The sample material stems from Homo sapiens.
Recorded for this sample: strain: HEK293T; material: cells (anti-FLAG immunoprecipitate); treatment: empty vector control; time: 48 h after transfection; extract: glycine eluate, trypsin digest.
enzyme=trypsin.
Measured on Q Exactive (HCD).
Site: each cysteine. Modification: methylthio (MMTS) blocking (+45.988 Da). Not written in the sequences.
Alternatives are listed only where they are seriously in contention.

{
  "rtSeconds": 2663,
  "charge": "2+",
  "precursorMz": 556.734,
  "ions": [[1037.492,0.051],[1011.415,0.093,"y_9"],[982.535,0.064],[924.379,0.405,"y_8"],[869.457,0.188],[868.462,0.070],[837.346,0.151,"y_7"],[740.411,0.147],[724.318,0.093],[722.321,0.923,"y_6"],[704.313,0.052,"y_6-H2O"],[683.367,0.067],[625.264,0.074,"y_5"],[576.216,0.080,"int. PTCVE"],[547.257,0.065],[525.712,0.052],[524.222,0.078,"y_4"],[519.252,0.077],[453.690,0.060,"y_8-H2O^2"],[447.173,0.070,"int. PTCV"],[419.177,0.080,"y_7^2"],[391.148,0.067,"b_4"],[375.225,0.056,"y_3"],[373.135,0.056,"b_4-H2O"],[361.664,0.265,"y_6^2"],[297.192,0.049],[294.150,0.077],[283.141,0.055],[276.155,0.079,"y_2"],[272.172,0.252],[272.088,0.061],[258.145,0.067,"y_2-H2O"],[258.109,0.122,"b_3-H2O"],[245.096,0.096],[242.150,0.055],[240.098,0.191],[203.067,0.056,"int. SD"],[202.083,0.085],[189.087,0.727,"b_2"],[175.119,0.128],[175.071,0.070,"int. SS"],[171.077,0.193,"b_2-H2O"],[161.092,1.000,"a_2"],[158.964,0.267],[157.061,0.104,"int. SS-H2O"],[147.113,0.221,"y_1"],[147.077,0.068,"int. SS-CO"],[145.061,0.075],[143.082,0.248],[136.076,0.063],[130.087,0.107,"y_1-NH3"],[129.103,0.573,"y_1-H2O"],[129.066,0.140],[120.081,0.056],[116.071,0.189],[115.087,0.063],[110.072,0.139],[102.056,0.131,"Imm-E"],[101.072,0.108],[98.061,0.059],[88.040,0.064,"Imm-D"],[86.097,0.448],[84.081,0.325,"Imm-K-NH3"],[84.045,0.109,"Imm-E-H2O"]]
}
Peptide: TSSDPTCVEK
Probability correct: 99%
Intensity explained: 63%; Backbone bonds with an ion: 9 of 9; Organism: Homo sapiens; Order not shown by the fragments: none